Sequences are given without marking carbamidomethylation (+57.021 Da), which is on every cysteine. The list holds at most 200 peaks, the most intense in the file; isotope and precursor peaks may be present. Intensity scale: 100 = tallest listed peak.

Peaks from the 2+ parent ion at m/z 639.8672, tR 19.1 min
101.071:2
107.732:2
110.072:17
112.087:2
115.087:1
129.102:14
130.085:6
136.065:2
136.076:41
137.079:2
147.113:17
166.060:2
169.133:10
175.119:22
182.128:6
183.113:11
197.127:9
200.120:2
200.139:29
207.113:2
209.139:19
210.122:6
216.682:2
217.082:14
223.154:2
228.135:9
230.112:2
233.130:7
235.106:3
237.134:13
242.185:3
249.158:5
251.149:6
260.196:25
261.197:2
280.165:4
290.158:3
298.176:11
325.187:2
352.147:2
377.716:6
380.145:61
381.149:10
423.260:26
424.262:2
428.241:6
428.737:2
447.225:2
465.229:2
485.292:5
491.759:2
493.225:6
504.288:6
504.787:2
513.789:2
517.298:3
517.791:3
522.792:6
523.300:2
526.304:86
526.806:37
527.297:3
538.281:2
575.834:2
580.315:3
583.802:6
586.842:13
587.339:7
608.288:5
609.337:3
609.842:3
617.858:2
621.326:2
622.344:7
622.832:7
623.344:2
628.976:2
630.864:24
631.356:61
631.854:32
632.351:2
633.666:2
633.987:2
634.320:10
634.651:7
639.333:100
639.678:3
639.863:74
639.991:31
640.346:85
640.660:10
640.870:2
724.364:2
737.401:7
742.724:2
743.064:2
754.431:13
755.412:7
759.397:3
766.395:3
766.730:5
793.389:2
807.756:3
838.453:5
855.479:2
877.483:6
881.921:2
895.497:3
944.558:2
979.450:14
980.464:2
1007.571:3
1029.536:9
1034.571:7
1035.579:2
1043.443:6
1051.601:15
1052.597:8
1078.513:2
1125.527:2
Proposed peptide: QVPVTPATPGRR (confident)
PTMs: none | Elemental formula: C55H95N19O16 | Error: -0.4 ppm | Intensity explained: 39% | Bonds covered: 7 of 11 | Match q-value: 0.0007 | Source protein: Helicase C-terminal domain-containing protein (FRAAL0262, Q0RU06) | Organism: Frankia alni | Measured neutral mass: 1277.720 Da | Order taken from the database: P6-T8, P9-R11
Matched peaks:
101.071	a1
112.087	Imm-R-NH3
175.119	y1
200.139	a2
210.122	b2-H2O
228.135	b2
280.165	int. PVT-H2O
298.176	int. PVT
325.187	b3
377.716	y7 2+
428.241	y8 2+
485.292	y4
517.298	y10-H2O 2+
517.791	y10-NH3 2+
526.304	y10 2+
526.806	y10 2+ M+1
575.834	y11 2+
630.864	precursor-H2O 2+
631.356	precursor-NH3 2+
631.854	precursor-NH3 2+ M+1
632.351	precursor-NH3 2+ M+2
639.863	precursor 2+
737.401	y7-NH3
754.431	y7
838.453	y8-NH3
855.479	y8
1034.571	y10-NH3
1035.579	y10-NH3 M+1
1051.601	y10
1052.597	y10 M+1

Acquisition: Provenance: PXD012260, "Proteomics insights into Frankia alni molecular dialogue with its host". The sample comes from Frankia alni ACN14a. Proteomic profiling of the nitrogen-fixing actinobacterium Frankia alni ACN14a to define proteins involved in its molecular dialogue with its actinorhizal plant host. Recorded for this sample: strain: ACN14a. The protease here was trypsin. Measured on Q Exactive.